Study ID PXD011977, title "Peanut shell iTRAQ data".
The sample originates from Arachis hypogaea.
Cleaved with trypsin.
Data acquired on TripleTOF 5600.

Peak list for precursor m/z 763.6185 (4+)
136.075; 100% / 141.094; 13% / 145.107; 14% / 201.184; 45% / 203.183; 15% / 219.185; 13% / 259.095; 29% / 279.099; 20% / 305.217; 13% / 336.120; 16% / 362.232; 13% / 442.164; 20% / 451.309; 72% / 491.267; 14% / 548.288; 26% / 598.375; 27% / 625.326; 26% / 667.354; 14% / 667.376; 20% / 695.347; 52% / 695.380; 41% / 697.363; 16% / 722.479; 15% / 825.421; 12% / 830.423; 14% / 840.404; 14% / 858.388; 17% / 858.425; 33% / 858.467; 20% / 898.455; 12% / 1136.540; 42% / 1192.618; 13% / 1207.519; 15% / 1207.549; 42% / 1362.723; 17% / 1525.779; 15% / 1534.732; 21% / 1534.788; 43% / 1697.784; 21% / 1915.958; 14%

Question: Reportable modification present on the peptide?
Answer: Yes. The peptide carries the following: an iTRAQ 8-plex tag on the N-terminus and an iTRAQ 8-plex tag on K21.

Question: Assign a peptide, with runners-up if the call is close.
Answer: [iTRAQ8plex]-GEGFYYDAFYGDLGLNDDHFK[iTRAQ8plex]
Conf.: 0.99

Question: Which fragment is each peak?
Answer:
ion	m/z
y1	451.31
y2	598.38
y7	1192.62
y8 2+	625.33
y9	1362.72
y11	1534.79
y14	1915.96
b1	362.23
b2	491.27
b3	548.29
b4	695.38
b5	858.43
b7	1136.54
b8	1207.55
b5-H2O	840.40
internal YD	279.10
internal YGD	336.12
imm. Y	136.08

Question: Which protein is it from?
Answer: threonine--tRNA ligase (Ahy_A05g025339, A0A445D857), residues 175 to 195 (other genes whose proteins hold it: 2).

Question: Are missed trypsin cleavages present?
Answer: No missed sites.

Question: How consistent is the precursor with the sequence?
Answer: -3.2 ppm, based on a calculated m/z of 763.6210.

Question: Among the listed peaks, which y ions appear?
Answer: y1, y2, y7, y8, y9, y11 and y14.